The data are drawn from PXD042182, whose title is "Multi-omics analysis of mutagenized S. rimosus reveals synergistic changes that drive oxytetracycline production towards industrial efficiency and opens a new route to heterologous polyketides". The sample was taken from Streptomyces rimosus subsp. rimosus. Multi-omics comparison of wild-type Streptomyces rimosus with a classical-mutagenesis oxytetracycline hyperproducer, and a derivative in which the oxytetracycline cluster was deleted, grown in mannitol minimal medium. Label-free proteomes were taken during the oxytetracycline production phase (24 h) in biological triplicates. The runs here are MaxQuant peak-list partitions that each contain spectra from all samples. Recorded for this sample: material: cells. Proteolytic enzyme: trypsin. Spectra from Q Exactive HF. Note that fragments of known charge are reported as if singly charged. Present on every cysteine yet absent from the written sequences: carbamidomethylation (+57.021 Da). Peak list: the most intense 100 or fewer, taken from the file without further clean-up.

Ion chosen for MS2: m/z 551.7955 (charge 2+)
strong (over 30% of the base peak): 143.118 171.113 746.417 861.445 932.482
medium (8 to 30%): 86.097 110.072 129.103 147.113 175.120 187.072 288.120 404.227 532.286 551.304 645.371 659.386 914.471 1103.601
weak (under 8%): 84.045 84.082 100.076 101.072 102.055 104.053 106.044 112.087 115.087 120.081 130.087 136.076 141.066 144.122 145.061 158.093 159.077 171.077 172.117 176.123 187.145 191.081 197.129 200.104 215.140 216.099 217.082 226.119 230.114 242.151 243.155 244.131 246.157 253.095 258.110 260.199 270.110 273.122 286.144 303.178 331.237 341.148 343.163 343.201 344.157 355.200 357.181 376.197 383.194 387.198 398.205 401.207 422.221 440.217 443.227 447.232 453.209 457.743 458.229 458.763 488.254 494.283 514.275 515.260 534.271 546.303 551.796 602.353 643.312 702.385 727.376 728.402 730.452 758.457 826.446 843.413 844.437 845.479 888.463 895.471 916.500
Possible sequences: {"AVADTLQTGAR": 0.99}
Mods: none; Formula: C45H79N15O17; Precursor error: -1.3 ppm; Intensity explained: 72%; Source protein: Acyl-CoA dehydrogenase, middle domain (SRIMR7_00525, A0ABY3YSB8); Position in protein: 208-218; Organism: Streptomyces rimosus
Labelled peaks:
mz,ion
143.118,a2
932.482,y9
171.113,b2
861.445,y8
746.417,y7
532.286,y5
645.371,y6
175.120,y1
404.227,y4
86.097,immonium L/I
187.072,internal AD
914.471,y9-H2O
288.120,internal ADT
159.077,internal TG
515.260,y5-NH3
242.151,b3
551.796,precursor++
101.072,immonium Q
303.178,y3
144.122,a2 M+1
270.110,internal ADT-H2O
187.145,internal TL-CO
172.117,b2 M+1
197.129,internal TL-H2O
387.198,y4-NH3
514.275,y5-H2O
217.082,internal DT
728.402,y7-H2O
158.093,y1-NH3
141.066,internal TG-H2O
357.181,b4
215.140,internal TL
112.087,immonium R-NH3
84.045,immonium Q-NH3
422.221,y8-H2O++
457.743,y9-H2O++
176.123,y1 M+1
401.207,internal ADTL
458.229,b5
246.157,y2
343.201,internal TLQ
243.155,b3 M+1
440.217,b5-H2O
230.114,internal QT